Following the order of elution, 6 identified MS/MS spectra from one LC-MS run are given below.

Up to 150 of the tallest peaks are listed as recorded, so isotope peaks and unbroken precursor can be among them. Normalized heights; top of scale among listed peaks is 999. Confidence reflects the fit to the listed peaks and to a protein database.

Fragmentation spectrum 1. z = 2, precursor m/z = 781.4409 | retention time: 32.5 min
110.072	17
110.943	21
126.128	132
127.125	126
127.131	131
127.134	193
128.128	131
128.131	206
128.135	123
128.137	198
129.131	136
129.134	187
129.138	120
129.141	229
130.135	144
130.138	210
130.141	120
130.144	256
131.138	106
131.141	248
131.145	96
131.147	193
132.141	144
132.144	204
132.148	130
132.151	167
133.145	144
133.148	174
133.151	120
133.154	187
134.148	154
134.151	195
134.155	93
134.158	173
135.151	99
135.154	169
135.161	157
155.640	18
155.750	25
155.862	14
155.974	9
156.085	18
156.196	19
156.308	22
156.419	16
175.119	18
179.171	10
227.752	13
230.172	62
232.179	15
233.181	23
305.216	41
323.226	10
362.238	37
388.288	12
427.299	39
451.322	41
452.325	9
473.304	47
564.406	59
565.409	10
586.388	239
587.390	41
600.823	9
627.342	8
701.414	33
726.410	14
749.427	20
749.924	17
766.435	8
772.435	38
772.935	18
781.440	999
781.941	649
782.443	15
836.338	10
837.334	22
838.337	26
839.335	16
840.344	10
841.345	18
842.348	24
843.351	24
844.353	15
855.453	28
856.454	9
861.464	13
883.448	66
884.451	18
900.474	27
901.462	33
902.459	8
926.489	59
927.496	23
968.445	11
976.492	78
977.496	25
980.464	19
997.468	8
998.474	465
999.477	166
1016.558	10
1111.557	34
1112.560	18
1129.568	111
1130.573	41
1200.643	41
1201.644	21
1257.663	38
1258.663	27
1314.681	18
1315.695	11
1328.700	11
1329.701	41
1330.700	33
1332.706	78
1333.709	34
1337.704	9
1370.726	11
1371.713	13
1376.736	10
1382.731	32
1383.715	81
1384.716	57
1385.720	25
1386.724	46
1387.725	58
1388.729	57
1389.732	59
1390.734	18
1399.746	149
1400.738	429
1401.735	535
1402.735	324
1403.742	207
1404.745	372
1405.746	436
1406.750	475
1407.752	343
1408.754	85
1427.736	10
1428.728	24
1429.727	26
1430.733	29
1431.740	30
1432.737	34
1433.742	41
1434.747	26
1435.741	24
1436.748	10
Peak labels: 451.32: y1, 564.41: y2, 701.41: y3, 1016.56: y6, 1200.64: y8, 600.82: y8^2, 362.24: b1, 861.46: b6, 998.47: b7, 1111.56: b8, 980.46: b7-18, 772.44: precursor-18^2, 781.44: precursor^2, 305.22: tag ion, 126.13: tag reporter, 127.13: tag reporter, 127.13: tag reporter, 127.13: tag reporter, 128.13: tag reporter, 128.13: tag reporter, 128.14: tag reporter, 128.14: tag reporter, 129.13: tag reporter, 129.13: tag reporter, 129.14: tag reporter, 129.14: tag reporter, 130.14: tag reporter, 130.14: tag reporter, 130.14: tag reporter, 130.14: tag reporter, 131.14: tag reporter, 131.14: tag reporter, 131.15: tag reporter, 131.15: tag reporter, 132.14: tag reporter, 132.14: tag reporter, 132.15: tag reporter, 132.15: tag reporter, 133.15: tag reporter, 133.15: tag reporter, 133.15: tag reporter, 133.15: tag reporter, 134.15: tag reporter, 134.15: tag reporter, 134.16: tag reporter, 134.16: tag reporter, 135.15: tag reporter, 135.15: tag reporter, 135.16: tag reporter, 452.33: y1 iso1, 565.41: y2 iso1, 772.94: precursor-18^2 iso1, 781.94: precursor^2 iso1, 782.44: precursor^2 iso2, 999.48: b7 iso1, 1112.56: b8 iso1, 1201.64: y8 iso1
What it could be:
* [+304.2071]-GPSSVEDIK[+304.2071] plus a sodium ion in place of a proton (+21.982 Da), site not determined | 0.90

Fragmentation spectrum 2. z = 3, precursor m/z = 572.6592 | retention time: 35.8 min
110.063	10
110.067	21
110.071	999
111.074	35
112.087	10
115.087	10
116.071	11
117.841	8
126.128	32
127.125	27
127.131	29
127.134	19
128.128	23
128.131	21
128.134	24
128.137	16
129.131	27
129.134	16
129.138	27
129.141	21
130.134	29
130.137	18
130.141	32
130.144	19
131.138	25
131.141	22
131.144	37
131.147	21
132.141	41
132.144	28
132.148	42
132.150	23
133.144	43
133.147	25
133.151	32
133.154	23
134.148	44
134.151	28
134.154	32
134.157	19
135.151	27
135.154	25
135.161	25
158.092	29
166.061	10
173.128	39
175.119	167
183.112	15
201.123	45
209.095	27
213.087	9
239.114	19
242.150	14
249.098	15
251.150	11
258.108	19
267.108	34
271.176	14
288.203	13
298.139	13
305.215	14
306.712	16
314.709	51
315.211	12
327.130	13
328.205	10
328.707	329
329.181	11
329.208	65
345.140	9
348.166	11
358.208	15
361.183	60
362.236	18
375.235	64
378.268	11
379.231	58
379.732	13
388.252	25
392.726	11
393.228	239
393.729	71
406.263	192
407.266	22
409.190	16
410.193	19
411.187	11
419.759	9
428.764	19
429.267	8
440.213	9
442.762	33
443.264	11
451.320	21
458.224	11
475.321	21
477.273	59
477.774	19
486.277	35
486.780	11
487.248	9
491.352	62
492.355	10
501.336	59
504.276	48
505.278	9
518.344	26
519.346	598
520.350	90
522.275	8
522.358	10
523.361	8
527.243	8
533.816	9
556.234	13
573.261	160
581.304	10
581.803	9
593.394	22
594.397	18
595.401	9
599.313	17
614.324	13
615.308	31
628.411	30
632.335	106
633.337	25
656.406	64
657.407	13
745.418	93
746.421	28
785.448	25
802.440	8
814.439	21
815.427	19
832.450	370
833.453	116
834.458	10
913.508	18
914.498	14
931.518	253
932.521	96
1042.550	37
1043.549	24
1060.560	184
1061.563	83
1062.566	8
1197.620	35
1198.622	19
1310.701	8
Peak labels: 451.32: y1, 1060.56: y6, 1197.62: y7, 599.31: y7^2, 1310.70: y8, 406.26: b1, 519.35: b2, 656.41: b3, 328.71: b3^2, 379.23: b4^2, 1042.55: y6-18, 522.28: y6-17^2, 501.34: b2-18, 378.27: a1, 491.35: a2, 628.41: a3, 239.11: internal HT, 251.15: internal IH, 110.07: imm(H), 305.22: tag ion, 126.13: tag reporter, 127.13: tag reporter, 127.13: tag reporter, 127.13: tag reporter, 128.13: tag reporter, 128.13: tag reporter, 128.13: tag reporter, 128.14: tag reporter, 129.13: tag reporter, 129.13: tag reporter, 129.14: tag reporter, 129.14: tag reporter, 130.13: tag reporter, 130.14: tag reporter, 130.14: tag reporter, 130.14: tag reporter, 131.14: tag reporter, 131.14: tag reporter, 131.14: tag reporter, 131.15: tag reporter, 132.14: tag reporter, 132.14: tag reporter, 132.15: tag reporter, 132.15: tag reporter, 133.14: tag reporter, 133.15: tag reporter, 133.15: tag reporter, 133.15: tag reporter, 134.15: tag reporter, 134.15: tag reporter, 134.15: tag reporter, 134.16: tag reporter, 135.15: tag reporter, 135.15: tag reporter, 135.16: tag reporter, 111.07: imm(H) iso1, 329.21: b3^2 iso1, 379.73: b4^2 iso1, 407.27: b1 iso1, 492.36: a2 iso1, 520.35: b2 iso1, 657.41: b3 iso1, 1043.55: y6-18 iso1, 1061.56: y6 iso1, 1062.57: y6 iso2, 1198.62: y7 iso1
What it could be:
* [+304.2071]-TIHTFPC[+47.9847]LK[+304.2071] | 0.85
Precursor mass error: -0.9 ppm
Share of listed intensity explained: 57%

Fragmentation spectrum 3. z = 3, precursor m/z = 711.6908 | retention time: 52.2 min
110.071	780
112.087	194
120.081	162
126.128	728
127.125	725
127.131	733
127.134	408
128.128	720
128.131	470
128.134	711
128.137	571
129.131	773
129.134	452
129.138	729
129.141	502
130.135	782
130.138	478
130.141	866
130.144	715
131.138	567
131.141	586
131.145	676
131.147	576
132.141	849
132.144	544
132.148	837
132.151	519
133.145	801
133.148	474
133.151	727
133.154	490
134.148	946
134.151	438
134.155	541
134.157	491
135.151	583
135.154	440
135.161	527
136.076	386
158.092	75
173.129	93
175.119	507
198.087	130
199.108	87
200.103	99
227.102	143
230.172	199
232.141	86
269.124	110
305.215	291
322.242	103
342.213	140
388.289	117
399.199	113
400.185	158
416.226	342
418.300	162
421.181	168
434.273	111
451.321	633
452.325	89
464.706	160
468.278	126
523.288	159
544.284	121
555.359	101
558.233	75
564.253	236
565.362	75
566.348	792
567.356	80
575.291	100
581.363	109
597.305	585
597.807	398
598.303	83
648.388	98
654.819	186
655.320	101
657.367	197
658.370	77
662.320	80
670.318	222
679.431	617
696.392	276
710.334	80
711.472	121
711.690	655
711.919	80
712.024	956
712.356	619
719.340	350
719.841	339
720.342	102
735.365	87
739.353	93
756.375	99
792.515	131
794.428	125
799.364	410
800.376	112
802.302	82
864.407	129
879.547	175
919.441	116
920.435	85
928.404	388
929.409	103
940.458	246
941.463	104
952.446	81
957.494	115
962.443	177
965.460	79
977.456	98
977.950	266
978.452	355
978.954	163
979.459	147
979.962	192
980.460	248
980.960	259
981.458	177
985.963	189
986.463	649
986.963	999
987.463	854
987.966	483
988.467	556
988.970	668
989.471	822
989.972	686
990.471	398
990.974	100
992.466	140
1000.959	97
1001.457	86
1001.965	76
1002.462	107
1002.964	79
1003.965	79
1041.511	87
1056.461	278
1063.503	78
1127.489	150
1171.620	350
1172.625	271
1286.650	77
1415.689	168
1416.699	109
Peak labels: 175.12: y1, 232.14: y2, 416.23: y4, 544.28: y5, 657.37: y6, 794.43: y7, 957.49: y8, 1171.62: y10, 654.82: y11^2, 719.34: y12^2, 468.28: b1, 581.36: b2, 696.39: b3, 962.44: b5, 158.09: y1-17, 399.20: y4-17, 200.10: y4-17^2, 940.46: y8-17, 711.69: precursor^3, 110.07: imm(H), 112.09: imm(R-17), 136.08: imm(Y), 305.22: tag ion, 126.13: tag reporter, 127.13: tag reporter, 127.13: tag reporter, 127.13: tag reporter, 128.13: tag reporter, 128.13: tag reporter, 128.13: tag reporter, 128.14: tag reporter, 129.13: tag reporter, 129.13: tag reporter, 129.14: tag reporter, 129.14: tag reporter, 130.14: tag reporter, 130.14: tag reporter, 130.14: tag reporter, 130.14: tag reporter, 131.14: tag reporter, 131.14: tag reporter, 131.15: tag reporter, 131.15: tag reporter, 132.14: tag reporter, 132.14: tag reporter, 132.15: tag reporter, 132.15: tag reporter, 133.15: tag reporter, 133.15: tag reporter, 133.15: tag reporter, 133.15: tag reporter, 134.15: tag reporter, 134.15: tag reporter, 134.16: tag reporter, 134.16: tag reporter, 135.15: tag reporter, 135.15: tag reporter, 135.16: tag reporter, 655.32: y11^2 iso1, 658.37: y6 iso1, 712.02: precursor^3 iso1, 712.36: precursor^3 iso2, 719.84: y12^2 iso1, 720.34: y12^2 iso2, 941.46: y8-17 iso1, 1172.63: y10 iso1
What it could be:
* [+304.2071]-YLDEDTIYHLQPSGR, carrying a sodium ion in place of a proton (+21.982 Da) at an undetermined site | 0.90

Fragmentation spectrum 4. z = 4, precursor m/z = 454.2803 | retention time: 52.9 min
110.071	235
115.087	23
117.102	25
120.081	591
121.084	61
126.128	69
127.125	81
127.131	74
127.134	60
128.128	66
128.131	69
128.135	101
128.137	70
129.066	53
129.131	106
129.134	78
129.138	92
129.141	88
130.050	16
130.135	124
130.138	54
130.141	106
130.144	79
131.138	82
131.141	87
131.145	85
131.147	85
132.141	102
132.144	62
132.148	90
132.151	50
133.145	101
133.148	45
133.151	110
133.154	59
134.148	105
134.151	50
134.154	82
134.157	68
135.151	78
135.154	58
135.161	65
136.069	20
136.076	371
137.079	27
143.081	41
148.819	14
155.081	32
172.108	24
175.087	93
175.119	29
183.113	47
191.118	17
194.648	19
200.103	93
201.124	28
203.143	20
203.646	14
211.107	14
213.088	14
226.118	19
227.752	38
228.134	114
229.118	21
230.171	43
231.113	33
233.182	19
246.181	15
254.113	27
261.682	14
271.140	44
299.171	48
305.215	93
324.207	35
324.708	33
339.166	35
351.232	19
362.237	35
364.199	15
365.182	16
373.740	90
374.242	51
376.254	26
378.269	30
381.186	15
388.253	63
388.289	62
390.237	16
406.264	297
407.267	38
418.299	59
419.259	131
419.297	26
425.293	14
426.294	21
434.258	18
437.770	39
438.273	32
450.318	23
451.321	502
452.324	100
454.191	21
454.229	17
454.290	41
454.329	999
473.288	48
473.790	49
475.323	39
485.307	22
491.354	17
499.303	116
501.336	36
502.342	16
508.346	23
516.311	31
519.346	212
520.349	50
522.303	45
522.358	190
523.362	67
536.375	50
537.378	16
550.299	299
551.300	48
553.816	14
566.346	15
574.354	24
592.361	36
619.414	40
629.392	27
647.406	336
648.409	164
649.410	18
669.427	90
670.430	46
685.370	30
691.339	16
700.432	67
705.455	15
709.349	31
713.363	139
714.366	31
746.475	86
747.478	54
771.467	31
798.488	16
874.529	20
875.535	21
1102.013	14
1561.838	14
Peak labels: 451.32: y1, 522.36: y2, 261.68: y2^2, 669.43: y3, 406.26: b1, 519.35: b2, 647.41: b3, 746.48: b4, 874.53: b5, 501.34: b2-18, 629.39: b3-18, 378.27: a1, 491.35: a2, 619.41: a3, 115.09: internal AA-28, 143.08: internal AA, 172.11: internal QA-28, 200.10: internal QA, 228.13: internal QV, 271.14: internal QAA, 299.17: internal VQA, 120.08: imm(F), 305.22: tag ion, 126.13: tag reporter, 127.13: tag reporter, 127.13: tag reporter, 127.13: tag reporter, 128.13: tag reporter, 128.13: tag reporter, 128.14: tag reporter, 128.14: tag reporter, 129.13: tag reporter, 129.13: tag reporter, 129.14: tag reporter, 129.14: tag reporter, 130.14: tag reporter, 130.14: tag reporter, 130.14: tag reporter, 130.14: tag reporter, 131.14: tag reporter, 131.14: tag reporter, 131.15: tag reporter, 131.15: tag reporter, 132.14: tag reporter, 132.14: tag reporter, 132.15: tag reporter, 132.15: tag reporter, 133.15: tag reporter, 133.15: tag reporter, 133.15: tag reporter, 133.15: tag reporter, 134.15: tag reporter, 134.15: tag reporter, 134.15: tag reporter, 134.16: tag reporter, 135.15: tag reporter, 135.15: tag reporter, 135.16: tag reporter, 121.08: imm(F) iso1, 407.27: b1 iso1, 452.32: y1 iso1, 502.34: b2-18 iso1, 520.35: b2 iso1, 523.36: y2 iso1, 648.41: b3 iso1, 649.41: b3 iso2, 670.43: y3 iso1, 747.48: b4 iso1, 875.54: b5 iso1
What it could be:
* [+304.2071]-TLQVQAAQFAK[+304.2071] isolated at M+1 | 0.90
Share of listed intensity explained: 58%

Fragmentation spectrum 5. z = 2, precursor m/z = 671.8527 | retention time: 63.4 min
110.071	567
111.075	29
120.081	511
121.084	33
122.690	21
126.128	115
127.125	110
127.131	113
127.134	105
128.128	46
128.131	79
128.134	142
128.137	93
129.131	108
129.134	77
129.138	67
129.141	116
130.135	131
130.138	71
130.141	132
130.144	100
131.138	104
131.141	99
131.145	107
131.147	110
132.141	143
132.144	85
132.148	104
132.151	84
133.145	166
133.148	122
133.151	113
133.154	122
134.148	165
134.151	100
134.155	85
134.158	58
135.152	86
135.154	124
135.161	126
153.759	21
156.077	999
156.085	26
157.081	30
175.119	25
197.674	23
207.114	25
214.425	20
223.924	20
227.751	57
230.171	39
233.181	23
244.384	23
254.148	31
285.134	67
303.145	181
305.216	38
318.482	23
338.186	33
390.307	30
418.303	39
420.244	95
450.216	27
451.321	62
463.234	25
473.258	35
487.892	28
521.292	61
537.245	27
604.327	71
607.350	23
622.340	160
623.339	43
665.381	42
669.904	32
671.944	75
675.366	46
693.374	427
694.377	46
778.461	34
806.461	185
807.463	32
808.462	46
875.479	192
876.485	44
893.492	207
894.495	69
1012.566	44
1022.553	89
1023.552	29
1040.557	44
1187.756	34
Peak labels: 156.08: y1, 303.15: y2, 450.22: y3, 537.25: y4, 420.24: b1, 521.29: b2, 622.34: b3, 693.37: b4, 806.46: b5, 893.49: b6, 1040.56: b7, 285.13: y2-18, 604.33: b3-18, 675.37: b4-18, 875.48: b6-18, 1022.55: b7-18, 665.38: a4, 778.46: a5, 1012.57: a7, 110.07: imm(H), 120.08: imm(F), 305.22: tag ion, 126.13: tag reporter, 127.13: tag reporter, 127.13: tag reporter, 127.13: tag reporter, 128.13: tag reporter, 128.13: tag reporter, 128.13: tag reporter, 128.14: tag reporter, 129.13: tag reporter, 129.13: tag reporter, 129.14: tag reporter, 129.14: tag reporter, 130.14: tag reporter, 130.14: tag reporter, 130.14: tag reporter, 130.14: tag reporter, 131.14: tag reporter, 131.14: tag reporter, 131.15: tag reporter, 131.15: tag reporter, 132.14: tag reporter, 132.14: tag reporter, 132.15: tag reporter, 132.15: tag reporter, 133.15: tag reporter, 133.15: tag reporter, 133.15: tag reporter, 133.15: tag reporter, 134.15: tag reporter, 134.15: tag reporter, 134.16: tag reporter, 134.16: tag reporter, 135.15: tag reporter, 135.15: tag reporter, 135.16: tag reporter, 111.08: imm(H) iso1, 121.08: imm(F) iso1, 157.08: y1 iso1, 623.34: b3 iso1, 694.38: b4 iso1, 807.46: b5 iso1, 876.49: b6-18 iso1, 894.50: b6 iso1, 1023.55: b7-18 iso1
What it could be:
* [+304.2071]-DTTALSFFH | 0.99
Precursor mass error: +1.4 ppm
Share of listed intensity explained: 91%

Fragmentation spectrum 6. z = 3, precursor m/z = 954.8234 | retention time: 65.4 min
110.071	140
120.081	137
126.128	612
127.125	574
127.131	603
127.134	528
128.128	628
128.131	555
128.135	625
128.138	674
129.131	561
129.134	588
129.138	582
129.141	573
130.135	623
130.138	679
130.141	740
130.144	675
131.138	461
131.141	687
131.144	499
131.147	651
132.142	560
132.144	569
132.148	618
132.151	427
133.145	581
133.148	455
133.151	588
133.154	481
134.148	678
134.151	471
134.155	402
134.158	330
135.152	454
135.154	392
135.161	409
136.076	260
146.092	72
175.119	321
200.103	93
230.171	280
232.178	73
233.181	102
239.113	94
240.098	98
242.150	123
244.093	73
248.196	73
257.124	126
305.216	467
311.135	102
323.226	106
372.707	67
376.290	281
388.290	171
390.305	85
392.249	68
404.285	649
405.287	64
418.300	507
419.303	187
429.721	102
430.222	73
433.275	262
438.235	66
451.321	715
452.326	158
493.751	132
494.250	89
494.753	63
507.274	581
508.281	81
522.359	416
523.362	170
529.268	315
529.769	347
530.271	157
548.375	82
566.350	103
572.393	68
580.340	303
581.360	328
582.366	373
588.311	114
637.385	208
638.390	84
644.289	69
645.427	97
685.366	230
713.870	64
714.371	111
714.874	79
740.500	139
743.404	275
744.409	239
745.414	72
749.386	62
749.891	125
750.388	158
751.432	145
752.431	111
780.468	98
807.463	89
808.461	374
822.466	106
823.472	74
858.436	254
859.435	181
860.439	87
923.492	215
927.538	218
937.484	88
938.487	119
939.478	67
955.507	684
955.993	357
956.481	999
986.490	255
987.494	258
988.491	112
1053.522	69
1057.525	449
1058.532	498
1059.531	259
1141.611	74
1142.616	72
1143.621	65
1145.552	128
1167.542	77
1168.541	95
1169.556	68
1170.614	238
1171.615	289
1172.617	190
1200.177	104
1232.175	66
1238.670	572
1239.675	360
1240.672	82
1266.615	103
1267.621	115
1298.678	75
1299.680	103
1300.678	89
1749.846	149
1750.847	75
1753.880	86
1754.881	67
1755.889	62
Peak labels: 451.32: y1, 522.36: y2, 637.39: y3, 751.43: y4, 822.47: y5, 937.48: y6, 1167.54: y8, 1266.62: y9, 433.28: b1, 580.34: b2, 743.40: b3, 858.44: b4, 986.49: b5, 1057.53: b6, 1170.61: b7, 1298.68: b8, 1142.62: a7, 120.08: imm(F), 136.08: imm(Y), 305.22: tag ion, 126.13: tag reporter, 127.13: tag reporter, 127.13: tag reporter, 127.13: tag reporter, 128.13: tag reporter, 128.13: tag reporter, 128.14: tag reporter, 128.14: tag reporter, 129.13: tag reporter, 129.13: tag reporter, 129.14: tag reporter, 129.14: tag reporter, 130.14: tag reporter, 130.14: tag reporter, 130.14: tag reporter, 130.14: tag reporter, 131.14: tag reporter, 131.14: tag reporter, 131.14: tag reporter, 131.15: tag reporter, 132.14: tag reporter, 132.14: tag reporter, 132.15: tag reporter, 132.15: tag reporter, 133.15: tag reporter, 133.15: tag reporter, 133.15: tag reporter, 133.15: tag reporter, 134.15: tag reporter, 134.15: tag reporter, 134.16: tag reporter, 134.16: tag reporter, 135.15: tag reporter, 135.15: tag reporter, 135.16: tag reporter, 452.33: y1 iso1, 523.36: y2 iso1, 638.39: y3 iso1, 744.41: b3 iso1, 745.41: b3 iso2, 752.43: y4 iso1, 823.47: y5 iso1, 859.44: b4 iso1, 860.44: b4 iso2, 987.49: b5 iso1, 988.49: b5 iso2, 1058.53: b6 iso1, 1059.53: b6 iso2, 1143.62: a7 iso1, 1168.54: y8 iso1, 1171.62: b7 iso1, 1172.62: b7 iso2, 1267.62: y9 iso1, 1299.68: b8 iso1, 1300.68: b8 iso2
What it could be:
* [+304.2071]-QFYDQALQQAVVDDDANN[+0.9840]AK[+304.2071] | 0.99
Precursor mass error: +5.4 ppm
Share of listed intensity explained: 67%

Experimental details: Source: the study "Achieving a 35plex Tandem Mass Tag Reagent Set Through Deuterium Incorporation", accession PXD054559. The material is from Homo sapiens. Recorded for this sample: material: cells. Enzyme: trypsin. These are HCD spectra.